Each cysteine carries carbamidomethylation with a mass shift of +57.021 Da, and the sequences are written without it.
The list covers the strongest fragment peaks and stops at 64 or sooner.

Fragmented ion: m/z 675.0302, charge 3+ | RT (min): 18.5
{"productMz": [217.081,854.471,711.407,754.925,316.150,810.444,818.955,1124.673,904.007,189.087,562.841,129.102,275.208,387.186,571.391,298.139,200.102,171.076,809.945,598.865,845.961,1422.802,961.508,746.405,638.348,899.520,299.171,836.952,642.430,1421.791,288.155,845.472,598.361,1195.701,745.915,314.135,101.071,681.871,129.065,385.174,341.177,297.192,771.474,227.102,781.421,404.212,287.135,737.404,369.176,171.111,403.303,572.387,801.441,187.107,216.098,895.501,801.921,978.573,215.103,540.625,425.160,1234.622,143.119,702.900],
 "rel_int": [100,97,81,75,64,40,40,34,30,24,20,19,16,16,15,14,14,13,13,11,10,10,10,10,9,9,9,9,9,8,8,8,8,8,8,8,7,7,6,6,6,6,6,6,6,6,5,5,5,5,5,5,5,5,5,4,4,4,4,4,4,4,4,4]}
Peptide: TDVAQSPEAPKQEAPAKKK
Confidence in the match: firm
Mods: none; Molecular formula: C87H147N25O30; Theoretical neutral mass: 2022.0746 Da; Mass error: -2.9 ppm; Order taken from the database: P7-E8, P10-K11, P15-A16
Peak assignments: 217.081 b2; 854.471 y16²⁺; 711.407 y13²⁺; 754.925 y14²⁺; 316.150 b3; 810.444 y15-NH3²⁺; 818.955 y15²⁺; 1124.673 y10; 904.007 y17²⁺; 189.087 a2; 562.841 y10²⁺; 129.102 y1-H2O; 275.208 y2; 387.186 b4; 571.391 y5; 298.139 b3-H2O; 200.102 int. AQ; 809.945 y15-H2O²⁺; 598.865 y11²⁺ M+1; 845.961 y16-NH3²⁺; 961.508 y18²⁺; 746.405 y14-NH3²⁺; 899.520 y8; 299.171 int. VAQ; 642.430 y6; 288.155 a3; 845.472 y16-H2O²⁺; 598.361 y11²⁺; 1195.701 y11; 745.915 y14-H2O²⁺; 314.135 int. SPE; 101.071 immonium Q; 385.174 int. SPEA; 297.192 int. APK; 771.474 y7; 227.102 int. PE; 287.135 int. AQS; 369.176 b4-H2O; 171.111 int. VA; 403.303 y3; 187.107 int. DV-CO; 216.098 int. QS; 895.501 y17-NH3²⁺; 215.103 int. DV; 143.119 int. VA-CO; 702.900 y13-NH3²⁺

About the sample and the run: Derived from Homo sapiens. The spectra were recorded with HCD fragmentation.